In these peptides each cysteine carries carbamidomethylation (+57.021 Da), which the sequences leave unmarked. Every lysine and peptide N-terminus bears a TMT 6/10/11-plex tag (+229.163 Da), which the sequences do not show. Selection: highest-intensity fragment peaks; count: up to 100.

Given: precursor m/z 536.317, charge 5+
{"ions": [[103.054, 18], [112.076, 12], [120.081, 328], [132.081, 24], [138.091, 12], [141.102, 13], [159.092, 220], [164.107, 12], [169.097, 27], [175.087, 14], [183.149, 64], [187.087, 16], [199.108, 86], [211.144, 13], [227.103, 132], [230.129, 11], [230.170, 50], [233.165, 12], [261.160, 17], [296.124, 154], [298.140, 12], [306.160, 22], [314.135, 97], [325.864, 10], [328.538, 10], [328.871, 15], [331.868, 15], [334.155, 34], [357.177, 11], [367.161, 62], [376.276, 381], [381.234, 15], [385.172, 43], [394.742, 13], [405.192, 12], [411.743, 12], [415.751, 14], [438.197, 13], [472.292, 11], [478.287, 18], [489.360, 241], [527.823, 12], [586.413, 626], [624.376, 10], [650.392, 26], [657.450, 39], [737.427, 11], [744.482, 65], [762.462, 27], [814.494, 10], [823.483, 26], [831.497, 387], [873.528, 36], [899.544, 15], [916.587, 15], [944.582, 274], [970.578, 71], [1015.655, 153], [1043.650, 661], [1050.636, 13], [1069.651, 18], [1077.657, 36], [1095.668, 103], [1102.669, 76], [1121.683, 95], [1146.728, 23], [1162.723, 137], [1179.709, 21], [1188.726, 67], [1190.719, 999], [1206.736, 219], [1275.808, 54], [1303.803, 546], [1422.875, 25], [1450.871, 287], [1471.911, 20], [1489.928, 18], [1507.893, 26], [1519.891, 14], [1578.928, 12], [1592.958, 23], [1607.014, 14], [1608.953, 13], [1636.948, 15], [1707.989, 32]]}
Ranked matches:
1. KEDLVFIFWAPESAPLK (very high, 99%)
PTMs: only the fixed ones | Formula: C121[13C]12H204N23[15N]3O31 | Explained intensity: 83% | Cleavages seen: 14 of 16 | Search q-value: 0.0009 | Residues whose order the peaks leave open: K1-D3
Fragment assignments:
immonium F 120.081
int(AP-CO) 141.102
immonium W 159.092
int(AP) 169.097
int(PL-CO) 183.149
int(PE-CO) 199.108
int(PL) 211.144
int(PE) 227.103
whole tag 230.170
int(FI-CO) 233.165
int(FI) 261.160
int(PES-H2O) 296.124
int(APE) 298.140
int(FW-CO) 306.160
int(PES) 314.135
int(FW) 334.155
y1 376.276
int(APES) 385.172
int(FWA) 405.192
y2 489.360
y3 586.413
y4 657.450
y5 744.482
b3 831.497
y6 873.528
a4 916.587
b4 944.582
y7 970.578
a5 1015.655
b5 1043.650
a6 1162.723
b6 1190.719
a7 1275.808
b7 1303.803
a8 1422.875
b8 1450.871
a9 1608.953
b9 1636.948
b10 1707.989

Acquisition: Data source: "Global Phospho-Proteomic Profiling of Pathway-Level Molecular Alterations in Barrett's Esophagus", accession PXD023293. The biological material was derived from Homo sapiens. Peptides were generated by digestion with trypsin. Mass spectrometer used: Q Exactive HF-X. Processing: isotope clusters collapsed and converted to charge 1; other peaks left as measured.